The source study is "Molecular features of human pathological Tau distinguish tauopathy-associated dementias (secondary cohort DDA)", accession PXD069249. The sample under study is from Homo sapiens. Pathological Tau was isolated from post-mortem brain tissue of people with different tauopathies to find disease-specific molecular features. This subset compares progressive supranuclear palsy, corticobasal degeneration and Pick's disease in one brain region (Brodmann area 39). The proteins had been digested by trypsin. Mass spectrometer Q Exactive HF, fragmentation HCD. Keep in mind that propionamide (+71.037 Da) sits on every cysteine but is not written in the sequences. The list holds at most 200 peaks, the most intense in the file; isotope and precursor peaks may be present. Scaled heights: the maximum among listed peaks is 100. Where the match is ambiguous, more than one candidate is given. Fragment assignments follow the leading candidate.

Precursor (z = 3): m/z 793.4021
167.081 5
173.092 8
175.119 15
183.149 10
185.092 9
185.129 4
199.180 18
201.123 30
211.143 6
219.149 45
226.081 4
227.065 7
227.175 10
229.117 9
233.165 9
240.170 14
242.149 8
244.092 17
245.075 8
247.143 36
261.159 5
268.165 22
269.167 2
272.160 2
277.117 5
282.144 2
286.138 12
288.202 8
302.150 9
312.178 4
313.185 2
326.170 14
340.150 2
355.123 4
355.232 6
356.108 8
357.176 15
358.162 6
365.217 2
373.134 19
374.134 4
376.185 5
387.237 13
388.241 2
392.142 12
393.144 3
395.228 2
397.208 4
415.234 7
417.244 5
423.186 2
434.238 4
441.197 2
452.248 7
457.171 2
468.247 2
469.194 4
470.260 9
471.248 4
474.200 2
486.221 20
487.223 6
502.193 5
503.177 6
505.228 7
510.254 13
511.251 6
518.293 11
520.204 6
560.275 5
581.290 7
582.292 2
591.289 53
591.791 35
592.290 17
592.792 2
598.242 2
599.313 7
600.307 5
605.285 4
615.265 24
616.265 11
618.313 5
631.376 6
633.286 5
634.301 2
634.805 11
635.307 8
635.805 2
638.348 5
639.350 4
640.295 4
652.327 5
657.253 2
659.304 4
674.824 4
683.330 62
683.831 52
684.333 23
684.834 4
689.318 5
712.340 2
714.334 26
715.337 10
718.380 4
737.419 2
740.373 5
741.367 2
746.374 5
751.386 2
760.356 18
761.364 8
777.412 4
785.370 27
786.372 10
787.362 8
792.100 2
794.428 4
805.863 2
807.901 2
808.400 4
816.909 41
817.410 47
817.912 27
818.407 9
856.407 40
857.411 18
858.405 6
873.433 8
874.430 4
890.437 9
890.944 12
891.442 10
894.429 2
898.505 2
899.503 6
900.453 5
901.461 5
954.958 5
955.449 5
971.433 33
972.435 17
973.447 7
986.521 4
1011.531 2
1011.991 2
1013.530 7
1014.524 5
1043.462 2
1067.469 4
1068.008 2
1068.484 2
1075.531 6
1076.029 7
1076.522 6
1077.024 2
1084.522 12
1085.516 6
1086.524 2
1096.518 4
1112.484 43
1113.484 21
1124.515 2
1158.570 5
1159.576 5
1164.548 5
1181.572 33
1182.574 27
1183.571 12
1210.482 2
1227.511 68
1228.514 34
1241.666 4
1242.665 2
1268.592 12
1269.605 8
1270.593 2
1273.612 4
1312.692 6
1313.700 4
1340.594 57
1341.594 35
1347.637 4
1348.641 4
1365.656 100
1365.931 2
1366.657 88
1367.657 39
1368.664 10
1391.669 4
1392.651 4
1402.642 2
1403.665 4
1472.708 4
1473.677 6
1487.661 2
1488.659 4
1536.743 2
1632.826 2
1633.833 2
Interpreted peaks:
y1 +R: 175.119
y2 +H: 312.178
y3 +C: 486.221
y4 +E: 615.265
y5 +V: 714.334
y6 +A: 785.370
y7 +A: 856.407
y8 +D: 971.433
y9 +L: 1084.522
y10 +P: 1181.572
y10++: 591.289
y11 +S: 1268.592
y11++: 634.805
y12 +P: 1365.656
y12++: 683.330
y15 +PGI: 1632.826
y15++: 816.909
y16++ +F: 890.437
y17++ +E: 954.958
b2 +LL: 227.175
b3 +Q: 355.232
b4 +D: 470.260
b6 +EF: 746.374
b8 +PG: 900.453
b9 +I: 1013.530
y3-NH3: 469.194
y4-NH3: 598.242
y10-NH3: 1164.548
y12-H2O: 1347.637
y12-NH3++: 674.824
y15-H2O++: 807.901
y15-NH3++: 808.400
b4-H2O: 452.248
b5-H2O: 581.290
a2: 199.180
a6: 718.380
int PS-H2O: 167.081
int IP-CO: 183.149
int PS: 185.092
int LD-CO: 201.123
int IP: 211.143
int DE-H2O: 227.065
int LD: 229.117
int LQ: 242.149
int QD: 244.092
int DE: 245.075
int PGI: 268.165
int EF: 277.117
int PSP: 282.144
int FPG: 302.150
int PLD: 326.170
int QDE-H2O: 355.123
int LQD: 357.176
int PGIP: 365.217
int QDE: 373.134
int DEF-H2O: 374.134
int DEF: 392.142
int IPSP: 395.228
int PLDA: 397.208
int FPGI: 415.234
int PLDAA: 468.247
int AVEC: 474.200
int PSPLD: 510.254
int QDEF: 520.204
int PGI 13C: 269.167
int DEF 13C: 393.144
y3 13C: 487.223
b5-H2O 13C: 582.292
y10++ 13C: 591.791
y10++ 13C2: 592.290
y10++ 13C3: 592.792
y4 13C: 616.265
y11++ 13C: 635.307
y11++ 13C2: 635.805
y12++ 13C: 683.831
y12++ 13C2: 684.333
y12++ 13C3: 684.834
y5 13C: 715.337
y6 13C: 786.372
y15++ 13C: 817.410
y15++ 13C2: 817.912
y15++ 13C3: 818.407
y7 13C: 857.411
y16++ 13C: 890.944
y16++ 13C2: 891.442
b8 13C: 901.461
y8 13C: 972.435
y8 13C2: 973.447
y9 13C: 1085.516
y9 13C2: 1086.524
y10 13C: 1182.574
y10 13C2: 1183.571
y11 13C: 1269.605
y12-H2O 13C: 1348.641
y12 13C: 1366.657
y12 13C2: 1367.657
y12 13C3: 1368.664
y15 13C: 1633.833
Call: LLQDEFPGIPSPLDAAVECHR
Confidence: 0.99
Chemical formula: C105H164N28O33S
Error: +4.6 ppm
Share of listed intensity explained: 65%
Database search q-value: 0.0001
Source protein: Hemopexin (HPX, P02790)
Taxon: Homo sapiens
Neutral mass: 2377.184 Da